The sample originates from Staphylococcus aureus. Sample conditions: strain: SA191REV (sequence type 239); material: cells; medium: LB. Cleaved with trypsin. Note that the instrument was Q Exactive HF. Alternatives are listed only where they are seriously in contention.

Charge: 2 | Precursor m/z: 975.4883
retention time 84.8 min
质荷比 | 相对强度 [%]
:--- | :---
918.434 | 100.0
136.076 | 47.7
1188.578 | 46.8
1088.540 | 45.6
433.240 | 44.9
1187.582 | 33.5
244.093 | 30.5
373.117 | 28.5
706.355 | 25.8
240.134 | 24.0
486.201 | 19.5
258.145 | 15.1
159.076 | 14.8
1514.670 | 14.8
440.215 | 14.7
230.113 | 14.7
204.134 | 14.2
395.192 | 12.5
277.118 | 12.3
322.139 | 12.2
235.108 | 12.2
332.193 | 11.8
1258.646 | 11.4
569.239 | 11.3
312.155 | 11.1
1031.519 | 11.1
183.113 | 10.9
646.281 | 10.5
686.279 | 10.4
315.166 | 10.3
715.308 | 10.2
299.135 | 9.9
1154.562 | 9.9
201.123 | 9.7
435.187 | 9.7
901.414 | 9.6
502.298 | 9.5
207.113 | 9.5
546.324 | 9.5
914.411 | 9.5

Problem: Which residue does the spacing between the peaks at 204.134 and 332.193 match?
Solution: Here the gap is 128.059, a match for glutamine (Q) with its residue mass of 128.059.

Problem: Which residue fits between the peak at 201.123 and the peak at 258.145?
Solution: The gap amounts to 57.022; the matching residue is glycine (G) at residue mass 57.021.

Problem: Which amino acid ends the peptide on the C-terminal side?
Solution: K = lysine.

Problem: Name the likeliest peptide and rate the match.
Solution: {"VTGASFEAVGLPDC(+57.02)ITQGK": 0.99}

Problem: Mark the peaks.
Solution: 204.134 (y2); 332.193 (y3); 433.240 (y4); 546.324 (y5); 706.355 (y6); 918.434 (y8); 1031.519 (y9); 1088.540 (y10); 1258.646 (y12); 201.123 (b2); 258.145 (b3); 315.166 (y3-NH3); 901.414 (y8-NH3); 183.113 (b2-H2O); 240.134 (b3-H2O); 159.076 (internal-TG); 207.113 (internal-SF-CO); 230.113 (internal-TQ); 235.108 (internal-SF); 277.118 (internal-FE); 373.117 (internal-PDC(+57.02)); 435.187 (internal-ASFE); 486.201 (internal-LPDC(+57.02)); 715.308 (internal-PDC(+57.02)ITQ)

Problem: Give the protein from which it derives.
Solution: Coproporphyrinogen III oxidase (GAY51_05630, A0A6A9GRT2), residues 438 to 456; it is shared, with other genes numbering 13.

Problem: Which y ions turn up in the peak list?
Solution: y2, y3, y4, y5, y6, y8, y9, y10 and y12.